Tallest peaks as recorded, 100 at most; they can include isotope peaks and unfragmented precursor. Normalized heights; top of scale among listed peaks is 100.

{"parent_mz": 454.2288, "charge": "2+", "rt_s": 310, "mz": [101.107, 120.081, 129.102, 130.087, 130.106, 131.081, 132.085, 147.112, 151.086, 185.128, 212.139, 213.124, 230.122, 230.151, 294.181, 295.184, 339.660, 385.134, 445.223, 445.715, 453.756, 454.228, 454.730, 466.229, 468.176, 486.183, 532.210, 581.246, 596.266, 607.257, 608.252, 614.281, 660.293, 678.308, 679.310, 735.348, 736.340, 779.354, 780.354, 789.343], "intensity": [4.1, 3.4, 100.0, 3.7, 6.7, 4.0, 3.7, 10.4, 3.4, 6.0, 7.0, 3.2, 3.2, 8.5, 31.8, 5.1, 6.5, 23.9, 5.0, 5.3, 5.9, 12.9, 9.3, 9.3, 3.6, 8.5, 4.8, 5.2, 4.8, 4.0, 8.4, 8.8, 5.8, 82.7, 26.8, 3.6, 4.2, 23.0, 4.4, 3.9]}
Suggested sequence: KTPDGDFK
Match confidence: almost certain, 99%
Close rivals: none
Chemical formula: C40H62N10O14
Explained intensity: 85%
Bond coverage: 5 of 7
Species: Eubacterium maltosivorans
Residues the ladder does not order: P3-D4, G5-D6
Annotated peaks: {"129.102": "y(1)-H2O", "678.308": "y(6)", "294.181": "y(2)", "679.310": "y(6) 13C", "385.134": "PDGD internal", "779.354": "y(7)", "454.228": "parent++", "147.112": "y(1)", "466.229": "y(4)", "454.730": "parent++ 13C", "614.281": "b(6)", "230.151": "b(2)", "212.139": "b(2)-H2O", "130.106": "y(1)-H2O 13C", "339.660": "y(6)++", "660.293": "y(6)-H2O", "445.715": "parent-NH3++", "295.184": "y(2) 13C", "445.223": "parent-H2O++", "596.266": "b(6)-H2O", "780.354": "y(7) 13C", "101.107": "a(1)", "130.087": "y(1)-NH3", "120.081": "imm(F)", "213.124": "b(2)-NH3"}

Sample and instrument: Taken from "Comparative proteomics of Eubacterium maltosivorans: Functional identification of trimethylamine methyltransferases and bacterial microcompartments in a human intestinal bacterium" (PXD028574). Organism: Eubacterium maltosivorans. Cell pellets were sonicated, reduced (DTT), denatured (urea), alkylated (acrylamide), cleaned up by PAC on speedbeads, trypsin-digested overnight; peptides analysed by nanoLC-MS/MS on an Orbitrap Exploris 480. Conditions of this sample: material: cells; medium: basal medium with 2.5 g/L peptone and 2.5 g/L yeast extract; treatment: betaine; dose: 20 mM; time: late exponential phase. The digest was prepared with trypsin. Run on Orbitrap Exploris 480, fragmented with HCD.